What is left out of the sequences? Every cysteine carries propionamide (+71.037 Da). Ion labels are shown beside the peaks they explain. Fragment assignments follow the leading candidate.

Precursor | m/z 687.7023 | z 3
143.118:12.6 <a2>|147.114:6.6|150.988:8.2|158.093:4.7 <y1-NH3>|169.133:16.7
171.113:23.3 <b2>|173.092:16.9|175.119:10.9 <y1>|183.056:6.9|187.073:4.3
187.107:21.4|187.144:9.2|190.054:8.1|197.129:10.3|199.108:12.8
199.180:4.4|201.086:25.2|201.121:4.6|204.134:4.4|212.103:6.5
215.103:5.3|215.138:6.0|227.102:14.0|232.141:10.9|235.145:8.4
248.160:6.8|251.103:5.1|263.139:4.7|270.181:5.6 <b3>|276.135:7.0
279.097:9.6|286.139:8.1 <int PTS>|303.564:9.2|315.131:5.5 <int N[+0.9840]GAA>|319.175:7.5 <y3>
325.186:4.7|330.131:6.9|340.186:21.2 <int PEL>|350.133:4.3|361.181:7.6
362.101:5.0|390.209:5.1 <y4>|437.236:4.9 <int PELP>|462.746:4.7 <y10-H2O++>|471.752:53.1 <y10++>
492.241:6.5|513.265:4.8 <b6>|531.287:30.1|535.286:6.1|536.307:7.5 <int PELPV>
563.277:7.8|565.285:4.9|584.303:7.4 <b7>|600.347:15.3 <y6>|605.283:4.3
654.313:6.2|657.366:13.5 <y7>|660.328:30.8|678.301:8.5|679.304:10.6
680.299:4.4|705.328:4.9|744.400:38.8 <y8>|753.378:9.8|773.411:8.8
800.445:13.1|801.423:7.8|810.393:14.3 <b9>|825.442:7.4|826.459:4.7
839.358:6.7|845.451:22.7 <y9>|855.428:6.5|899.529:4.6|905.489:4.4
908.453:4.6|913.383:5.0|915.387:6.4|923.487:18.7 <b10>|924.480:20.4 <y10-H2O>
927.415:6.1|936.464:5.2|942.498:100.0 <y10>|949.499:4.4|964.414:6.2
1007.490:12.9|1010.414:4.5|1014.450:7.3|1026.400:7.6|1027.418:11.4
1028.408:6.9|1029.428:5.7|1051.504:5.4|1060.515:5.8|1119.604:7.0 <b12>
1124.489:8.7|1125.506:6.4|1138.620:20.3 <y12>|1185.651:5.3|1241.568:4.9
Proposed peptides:
#1 GIVN[+0.9840]GAAPELPVPTSGPLAGSR (confidence 95%)
Theoretical neutral mass: 2060.0902 Da | Precursor error: -2.5 ppm | Bond coverage: 14 of 21 | Order taken from the database: G1-I2, N4-A6, P8-E9, P11-V12, P17-L18, G20-S21

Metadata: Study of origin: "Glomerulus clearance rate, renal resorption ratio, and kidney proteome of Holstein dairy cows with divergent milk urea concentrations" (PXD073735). Biological source: Bos taurus. The sample: strain: German Holstein; material: kidney cortex and medulla; medium: total mixed ration, 15% crude protein. Cleavage enzyme: trypsin. For these measurements the instrument was Q Exactive HF.